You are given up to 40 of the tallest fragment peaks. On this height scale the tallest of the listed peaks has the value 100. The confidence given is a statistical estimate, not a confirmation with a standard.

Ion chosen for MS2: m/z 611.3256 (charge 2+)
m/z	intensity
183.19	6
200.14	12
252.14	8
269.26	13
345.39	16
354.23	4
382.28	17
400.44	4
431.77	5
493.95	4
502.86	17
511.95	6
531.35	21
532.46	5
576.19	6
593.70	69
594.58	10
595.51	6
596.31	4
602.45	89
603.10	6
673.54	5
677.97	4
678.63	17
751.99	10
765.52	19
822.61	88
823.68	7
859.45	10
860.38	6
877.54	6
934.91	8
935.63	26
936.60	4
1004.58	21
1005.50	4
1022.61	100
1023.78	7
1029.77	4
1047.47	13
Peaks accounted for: 345.39 -> y3 | 531.35 -> y4 | 678.63 -> y5 | 765.52 -> y6 | 822.61 -> y7 | 935.63 -> y8 | 1022.61 -> y9 | 511.95 -> y9++ | 576.19 -> y10++ | 200.14 -> b2 | 400.44 -> b4 | 877.54 -> b8 | 1047.47 -> b10 | 1004.58 -> y9-H2O | 502.86 -> y9-H2O++ | 183.19 -> b2-NH3 | 269.26 -> b3-H2O | 382.28 -> b4-H2O | 673.54 -> b7-H2O | 859.45 -> b8-H2O | 1029.77 -> b10-H2O | 602.45 -> parent-H2O++ | 532.46 -> y4 13C | 823.68 -> y7 13C | 936.60 -> y8 13C | 1005.50 -> y9-H2O 13C | 1023.78 -> y9 13C
Best hit: AQSLGSFWGIR (prob. 99%)
Calculated monoisotopic mass: 1220.6302 Da
Explained intensity: 79%
Measured neutral mass: 1220.637 Da
Order not shown by the fragments: G9-I10

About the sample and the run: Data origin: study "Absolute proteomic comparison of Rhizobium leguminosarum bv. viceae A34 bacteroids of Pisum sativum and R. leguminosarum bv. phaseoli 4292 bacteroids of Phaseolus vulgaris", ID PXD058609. Bacteroid proteomes of near isogenic Rhizobium leguminosarum strains were compared between pea nodules (bv. viciae A34) and common bean nodules (bv. phaseoli 4292). Absolute protein abundance was measured with a Hi3 spike-in standard, using three biological replicates each run three times. The sample: material: root nodule bacteroids. Proteins were proteolysed with trypsin. The spectra come from LTQ Orbitrap, and fragmentation was by CID. Fragment tolerance: 0.5 m/z.